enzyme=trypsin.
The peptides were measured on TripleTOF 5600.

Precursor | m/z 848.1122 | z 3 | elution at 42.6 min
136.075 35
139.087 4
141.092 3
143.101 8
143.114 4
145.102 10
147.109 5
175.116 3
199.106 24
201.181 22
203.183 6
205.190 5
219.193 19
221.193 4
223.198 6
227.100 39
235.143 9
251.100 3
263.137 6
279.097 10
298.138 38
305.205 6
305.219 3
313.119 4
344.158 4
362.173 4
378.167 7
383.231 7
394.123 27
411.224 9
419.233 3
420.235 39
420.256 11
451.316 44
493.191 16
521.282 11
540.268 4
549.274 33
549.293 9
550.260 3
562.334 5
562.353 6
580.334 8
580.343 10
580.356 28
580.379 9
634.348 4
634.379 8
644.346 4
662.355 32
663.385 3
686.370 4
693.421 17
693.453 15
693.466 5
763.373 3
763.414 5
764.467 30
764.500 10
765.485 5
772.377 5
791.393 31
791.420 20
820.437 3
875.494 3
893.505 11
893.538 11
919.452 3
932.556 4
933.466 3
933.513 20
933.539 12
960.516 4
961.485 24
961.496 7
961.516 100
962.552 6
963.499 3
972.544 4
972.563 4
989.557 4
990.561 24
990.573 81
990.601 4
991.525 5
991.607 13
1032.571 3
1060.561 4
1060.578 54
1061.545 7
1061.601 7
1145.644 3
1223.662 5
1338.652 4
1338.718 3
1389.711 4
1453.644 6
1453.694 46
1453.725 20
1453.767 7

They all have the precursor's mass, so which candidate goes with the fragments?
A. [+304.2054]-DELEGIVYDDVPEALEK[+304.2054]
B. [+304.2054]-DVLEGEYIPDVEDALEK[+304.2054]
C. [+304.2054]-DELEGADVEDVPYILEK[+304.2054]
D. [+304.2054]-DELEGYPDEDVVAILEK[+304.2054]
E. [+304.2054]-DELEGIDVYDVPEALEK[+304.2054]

Candidate A. Series b and y, matched ions: 15 for A, 6 for B, 8 for C, 7 for D and 13 for E.

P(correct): 99%
Peak annotations: Y immonium 136.075; int. PE-CO 199.106; int. PE 227.100; int. VY-CO 235.143; int. YD-CO 251.100; int. VY 263.137; int. YD 279.097; int. PEA 298.138; int. VYD 378.167; int. YDD 394.123; int. PEAL 411.224; b1 420.235; y1 451.316; int. VYDD 493.191; a2 521.282; int. PEALE 540.268; b2 549.274; y2-H2O 562.353; y2 580.356; a3 634.379; b3-H2O 644.346; b3 662.355; y3 693.453; a4 763.414; y4 764.467; b4 791.420; y5 893.538; a6 933.513; b6 961.516; y6-H2O 972.563; y6 990.573; b7 1060.578; b8 1223.662; b9 1338.652; b10 1453.694